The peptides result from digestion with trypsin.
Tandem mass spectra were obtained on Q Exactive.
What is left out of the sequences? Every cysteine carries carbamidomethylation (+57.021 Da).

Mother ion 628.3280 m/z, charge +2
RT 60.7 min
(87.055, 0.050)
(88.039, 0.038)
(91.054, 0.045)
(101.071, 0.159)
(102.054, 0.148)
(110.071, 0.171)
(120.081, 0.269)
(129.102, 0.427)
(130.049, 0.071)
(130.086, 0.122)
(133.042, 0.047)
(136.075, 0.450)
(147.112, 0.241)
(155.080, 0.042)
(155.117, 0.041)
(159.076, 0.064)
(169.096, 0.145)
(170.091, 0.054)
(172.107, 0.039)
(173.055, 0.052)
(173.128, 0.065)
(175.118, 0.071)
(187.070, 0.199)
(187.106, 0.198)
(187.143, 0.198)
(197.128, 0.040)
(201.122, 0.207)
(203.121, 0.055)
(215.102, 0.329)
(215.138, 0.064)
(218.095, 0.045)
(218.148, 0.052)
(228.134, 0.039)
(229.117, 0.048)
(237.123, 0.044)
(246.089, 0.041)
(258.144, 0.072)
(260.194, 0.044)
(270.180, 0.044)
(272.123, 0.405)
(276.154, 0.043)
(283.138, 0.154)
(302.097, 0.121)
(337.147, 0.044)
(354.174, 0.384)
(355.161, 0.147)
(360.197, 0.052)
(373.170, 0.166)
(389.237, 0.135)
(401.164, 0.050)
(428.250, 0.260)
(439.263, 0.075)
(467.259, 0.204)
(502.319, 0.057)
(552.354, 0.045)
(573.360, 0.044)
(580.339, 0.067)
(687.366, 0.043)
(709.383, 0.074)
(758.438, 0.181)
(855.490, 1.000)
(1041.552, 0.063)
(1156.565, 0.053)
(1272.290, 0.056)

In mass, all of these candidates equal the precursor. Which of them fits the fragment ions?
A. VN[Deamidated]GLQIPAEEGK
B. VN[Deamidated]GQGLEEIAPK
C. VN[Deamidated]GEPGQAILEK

Option C, VN[Deamidated]GEPGQAILEK. Matching the b and y ions to the spectrum gives 5 for A, 5 for B and 13 for C.

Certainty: 99%
Peak labels: 101.07: Q immonium; 102.05: E immonium; 129.10: y1-H2O; 130.09: y1-NH3; 147.11: y1; 187.11: a2; 215.10: b2; 258.14: y2-H2O; 272.12: b3; 276.15: y2; 283.14: int PGQ; 302.10: int N[Deamidated]GE; 354.17: int PGQA; 373.17: a4; 389.24: y3; 401.16: b4; 428.25: y8^2; 467.26: int PGQAI; 502.32: y4; 573.36: y5; 580.34: int PGQAIL; 758.44: y7; 855.49: y8; 1041.55: y10; 1156.57: y11